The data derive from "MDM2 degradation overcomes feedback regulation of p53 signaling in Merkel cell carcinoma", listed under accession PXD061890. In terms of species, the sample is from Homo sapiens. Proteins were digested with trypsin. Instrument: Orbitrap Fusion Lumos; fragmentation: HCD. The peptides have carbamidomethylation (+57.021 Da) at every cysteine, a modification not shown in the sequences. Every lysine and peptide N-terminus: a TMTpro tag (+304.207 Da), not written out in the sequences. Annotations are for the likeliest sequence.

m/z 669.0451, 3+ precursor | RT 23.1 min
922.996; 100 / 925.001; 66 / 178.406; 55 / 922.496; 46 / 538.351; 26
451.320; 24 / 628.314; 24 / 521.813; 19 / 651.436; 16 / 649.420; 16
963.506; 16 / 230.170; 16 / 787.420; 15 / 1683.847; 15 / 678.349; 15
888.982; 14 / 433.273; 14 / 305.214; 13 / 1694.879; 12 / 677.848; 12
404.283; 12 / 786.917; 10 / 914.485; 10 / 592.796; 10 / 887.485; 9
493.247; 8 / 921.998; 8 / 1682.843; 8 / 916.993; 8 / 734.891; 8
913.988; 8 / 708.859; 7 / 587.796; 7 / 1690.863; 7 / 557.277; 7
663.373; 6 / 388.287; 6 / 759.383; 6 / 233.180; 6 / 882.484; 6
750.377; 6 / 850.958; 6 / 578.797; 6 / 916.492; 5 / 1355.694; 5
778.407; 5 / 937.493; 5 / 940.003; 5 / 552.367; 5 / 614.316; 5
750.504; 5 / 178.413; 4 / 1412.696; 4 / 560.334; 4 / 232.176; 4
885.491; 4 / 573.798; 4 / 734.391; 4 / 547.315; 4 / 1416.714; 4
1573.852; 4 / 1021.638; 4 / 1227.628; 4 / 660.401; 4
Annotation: none made
Best candidate: no confident match
Observed mass: 2004.113 Da